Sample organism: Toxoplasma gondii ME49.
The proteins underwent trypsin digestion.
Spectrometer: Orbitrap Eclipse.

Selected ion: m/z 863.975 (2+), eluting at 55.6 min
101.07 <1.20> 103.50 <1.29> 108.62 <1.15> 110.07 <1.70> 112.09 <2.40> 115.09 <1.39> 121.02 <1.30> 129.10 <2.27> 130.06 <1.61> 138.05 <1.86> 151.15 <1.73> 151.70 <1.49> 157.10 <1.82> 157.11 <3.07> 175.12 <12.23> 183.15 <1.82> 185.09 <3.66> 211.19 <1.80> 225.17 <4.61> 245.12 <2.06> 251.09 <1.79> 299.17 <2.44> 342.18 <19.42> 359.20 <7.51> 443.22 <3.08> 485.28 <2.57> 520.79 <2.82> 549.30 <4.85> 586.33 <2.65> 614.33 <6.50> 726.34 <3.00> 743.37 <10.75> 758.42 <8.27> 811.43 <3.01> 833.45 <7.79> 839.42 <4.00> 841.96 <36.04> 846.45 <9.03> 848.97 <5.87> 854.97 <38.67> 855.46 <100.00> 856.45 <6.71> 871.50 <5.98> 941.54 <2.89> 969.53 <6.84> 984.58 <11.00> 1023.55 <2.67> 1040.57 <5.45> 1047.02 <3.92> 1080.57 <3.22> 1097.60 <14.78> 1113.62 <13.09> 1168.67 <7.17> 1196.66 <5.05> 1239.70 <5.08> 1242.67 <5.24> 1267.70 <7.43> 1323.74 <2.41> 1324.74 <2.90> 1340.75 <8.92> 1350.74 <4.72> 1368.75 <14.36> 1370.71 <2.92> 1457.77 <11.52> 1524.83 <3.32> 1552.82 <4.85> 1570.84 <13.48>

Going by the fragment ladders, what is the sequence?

Precursor at m/z 863.975 and 2+, hence neutral mass 1725.935 Da.

Starting from water plus a proton (19.018), the y series reads from the C-terminus:
y1 175.12: +156.10 = R
y3 359.20: +184.08 = perhaps P + S (order unknown)
y? 758.42: +399.22 = an unread stretch
y? 871.50: +113.08 = L/I
y? 984.58: +113.08 = L/I
y? 1113.62: +129.04 = E
y? 1242.67: +129.05 = E
y? 1370.71: +128.04 = Q
y? 1570.84: +200.13 = perhaps L/I + S, or T + V (order unknown)
Last y ion to MH+: 156.10 = R

b ladder, starting at 1.007 for a proton, read from the N-terminus:
b? 485.28: +484.27 = an unread stretch
b? 614.33: +129.05 = E
b? 743.37: +129.04 = E
b? 856.45: +113.08 = L/I
b? 969.53: +113.08 = L/I
b? 1040.57: +71.04 = A
b? 1097.60: +57.03 = G
b? 1196.66: +99.06 = V
b? 1267.70: +71.04 = A
b? 1368.75: +101.05 = T
b? 1552.82: +184.07 = perhaps P + S (order unknown)
Remainder from the last b ion to MH+ minus water: 156.11 = R

Result: R[200.13 Da]QEELLAGVAT[184.07 Da]R, incomplete where a mass is shown. L = Leu or Ile.

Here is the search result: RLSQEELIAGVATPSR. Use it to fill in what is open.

The gap of 200.13 is LS, calculated 200.116.
The gap of 184.07 is PS, calculated 184.085.
Calculated mass 1725.937 Da; observed 1725.935 Da.

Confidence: near certain
Fragment annotation: {"175.12": "y1", "359.20": "y3", "758.42": "y8", "871.50": "y9", "984.58": "y10", "1113.62": "y11", "1242.67": "y12", "1370.71": "y13", "1457.77": "y14", "1570.84": "y15", "485.28": "b4", "614.33": "b5", "743.37": "b6", "856.45": "b7", "969.53": "b8", "1040.57": "b9", "520.79": "b9 2+", "1097.60": "b10", "549.30": "b10 2+", "1196.66": "b11", "1267.70": "b12", "1368.75": "b13", "1552.82": "b15", "157.11": "y1-H2O", "245.12": "y2-NH3", "342.18": "y3-NH3", "443.22": "y4-NH3", "726.34": "b6-NH3", "839.42": "b7-NH3", "1023.55": "b9-NH3", "1080.57": "b10-NH3", "1350.74": "b13-H2O", "586.33": "a5", "941.54": "a8", "1168.67": "a11", "1239.70": "a12", "1340.75": "a13", "1524.83": "a15", "854.97": "precursor-H2O 2+", "855.46": "precursor-NH3 2+", "129.10": "internal GV-CO", "157.10": "internal GV", "185.09": "internal PS", "299.17": "internal AGVA", "101.07": "Imm-Q", "112.09": "Imm-R-NH3"}